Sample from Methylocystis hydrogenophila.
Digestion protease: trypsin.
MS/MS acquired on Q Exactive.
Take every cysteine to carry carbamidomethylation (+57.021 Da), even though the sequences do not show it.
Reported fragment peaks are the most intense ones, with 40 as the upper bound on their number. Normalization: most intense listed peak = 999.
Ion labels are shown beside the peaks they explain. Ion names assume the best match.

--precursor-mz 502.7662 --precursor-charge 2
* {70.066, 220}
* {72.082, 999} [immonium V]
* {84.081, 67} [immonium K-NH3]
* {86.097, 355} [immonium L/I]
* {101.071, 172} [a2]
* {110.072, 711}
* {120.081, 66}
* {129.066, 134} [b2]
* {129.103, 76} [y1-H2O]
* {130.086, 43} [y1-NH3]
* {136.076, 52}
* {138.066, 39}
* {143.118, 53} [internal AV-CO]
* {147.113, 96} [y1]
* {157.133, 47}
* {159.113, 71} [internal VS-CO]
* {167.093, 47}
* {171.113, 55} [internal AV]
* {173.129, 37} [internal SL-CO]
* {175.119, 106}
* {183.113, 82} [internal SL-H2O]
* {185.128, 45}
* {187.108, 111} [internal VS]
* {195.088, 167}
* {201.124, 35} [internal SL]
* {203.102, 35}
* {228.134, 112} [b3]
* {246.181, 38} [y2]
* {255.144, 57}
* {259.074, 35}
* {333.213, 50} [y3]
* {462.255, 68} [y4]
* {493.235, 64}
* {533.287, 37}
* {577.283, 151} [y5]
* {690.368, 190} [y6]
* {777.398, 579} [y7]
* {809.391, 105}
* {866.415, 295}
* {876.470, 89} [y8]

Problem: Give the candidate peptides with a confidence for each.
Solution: GAVSLDESVK (prob. 0.99)

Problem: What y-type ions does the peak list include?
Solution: y1, y2, y3, y4, y5, y6, y7 and y8.

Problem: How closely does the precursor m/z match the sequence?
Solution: Calculation gives m/z 502.7666, hence an error of -0.7 ppm.

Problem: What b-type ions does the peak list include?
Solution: b2 and b3.